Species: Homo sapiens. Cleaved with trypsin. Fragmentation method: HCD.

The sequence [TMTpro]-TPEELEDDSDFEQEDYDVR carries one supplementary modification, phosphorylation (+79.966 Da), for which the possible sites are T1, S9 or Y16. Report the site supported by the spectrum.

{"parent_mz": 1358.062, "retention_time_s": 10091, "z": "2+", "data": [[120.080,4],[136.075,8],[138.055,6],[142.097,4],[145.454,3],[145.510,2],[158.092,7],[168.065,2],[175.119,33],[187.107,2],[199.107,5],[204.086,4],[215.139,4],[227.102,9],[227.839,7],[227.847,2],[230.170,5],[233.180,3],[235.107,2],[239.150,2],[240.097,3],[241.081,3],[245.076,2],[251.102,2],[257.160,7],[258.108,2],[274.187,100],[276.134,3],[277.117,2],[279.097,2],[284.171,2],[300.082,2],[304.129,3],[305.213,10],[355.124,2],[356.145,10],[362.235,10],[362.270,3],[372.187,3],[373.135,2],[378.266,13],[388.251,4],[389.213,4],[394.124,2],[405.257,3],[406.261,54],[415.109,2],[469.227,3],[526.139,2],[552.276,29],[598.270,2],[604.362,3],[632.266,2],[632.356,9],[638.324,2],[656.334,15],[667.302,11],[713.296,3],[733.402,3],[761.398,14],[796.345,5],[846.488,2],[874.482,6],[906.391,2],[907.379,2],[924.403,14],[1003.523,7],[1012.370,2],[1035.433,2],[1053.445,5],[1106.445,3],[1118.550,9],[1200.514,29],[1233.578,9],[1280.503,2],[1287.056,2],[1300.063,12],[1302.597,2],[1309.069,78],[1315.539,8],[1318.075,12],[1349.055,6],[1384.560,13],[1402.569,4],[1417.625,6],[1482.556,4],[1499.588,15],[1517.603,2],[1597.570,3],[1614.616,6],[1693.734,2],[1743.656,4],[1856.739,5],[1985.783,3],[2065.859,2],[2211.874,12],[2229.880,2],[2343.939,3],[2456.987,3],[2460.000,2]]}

The signal assigned to y4 at 552.276, y7 at 924.403 and y9 at 1200.514 is compatible with S9 and not with Y16. The signal assigned to b1 at 406.261, b3 at 632.356 and b4 at 761.398 is compatible with S9 and not with T1. The modification is located at S9, i.e. [TMTpro]-TPEELEDDS[Phospho]DFEQEDYDVR.

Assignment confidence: 0.99
Fragment ions: {"y1": 175.119, "y2": 274.187, "y3": 389.213, "y4": 552.276, "y5": 667.302, "y6": 796.345, "y7": 924.403, "y8": 1053.445, "y9": 1200.514, "y10": 1315.539, "y12": 1597.570, "b1": 406.261, "b3": 632.356, "b4": 761.398, "b5": 874.482, "b6": 1003.523, "b7": 1118.550, "b8": 1233.578, "y1-NH3": 158.092, "y2-NH3": 257.160, "y3-NH3": 372.187, "y7-H2O": 906.391, "y7-NH3": 907.379, "y8-H2O": 1035.433, "y11-H3PO4": 1384.560, "y12-H3PO4": 1499.588, "y13-H3PO4": 1614.616, "y14-H3PO4": 1743.656, "y15-H3PO4": 1856.739, "y16-H3PO4": 1985.783, "y18-H3PO4": 2211.874, "y18-H3PO4²⁺": 1106.445, "b9-H3PO4": 1302.597, "b10-H3PO4": 1417.625, "b12-H3PO4": 1693.734, "b15-H3PO4": 2065.859, "b17-H3PO4": 2343.939, "a1": 378.266, "a3": 604.362, "a4": 733.402, "a5": 846.488, "precursor-H3PO4²⁺": 1309.069, "precursor-H2O²⁺": 1349.055, "PE-CO internal": 199.107, "PE internal": 227.102, "EQ-H2O internal": 240.097, "ED internal": 245.076, "DY-CO internal": 251.102, "EQ internal": 258.108, "FE internal": 277.117, "DY internal": 279.097, "QED-H2O internal": 355.124, "PEE internal": 356.145, "QED internal": 373.135, "DYD internal": 394.124, "PEEL internal": 469.227, "PEELE internal": 598.270, "PEELED internal": 713.296, "imm F": 120.080, "imm Y": 136.075, "intact tag": 305.213}